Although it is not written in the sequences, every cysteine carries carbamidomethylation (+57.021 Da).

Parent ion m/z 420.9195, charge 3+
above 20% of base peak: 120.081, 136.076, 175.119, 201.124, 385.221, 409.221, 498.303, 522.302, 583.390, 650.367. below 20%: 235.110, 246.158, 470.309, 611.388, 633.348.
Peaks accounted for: 175.119 y1 +R, 246.158 y2 +A, 409.221 y3 +Y, 522.302 y4 +L, 650.367 y5 +Q, 385.221 b3 +RVE, 498.303 b4 +L, 611.388 b5 +L, 120.081 b2-17^2, 470.309 a4, 583.390 a5, 235.110 int YA, 136.076 immonium Y
Leading candidate: RVELLQLYAR
Certainty: confident
Elemental formula: C57H97N17O15
Intensity explained: 92%
Cleavages seen: 7 of 9
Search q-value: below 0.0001
From protein: ATP citrate synthase (LOC101267503, A0A3Q7JEL1)
Species: Solanum lycopersicum
Neutral mass: 1259.737 Da

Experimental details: This one is from Solanum lycopersicum. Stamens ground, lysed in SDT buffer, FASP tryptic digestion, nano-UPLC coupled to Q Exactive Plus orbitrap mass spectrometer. Conditions of this sample: strain: Micro-Tom; material: stamens from 10 mm floral buds. Digestion protease: trypsin.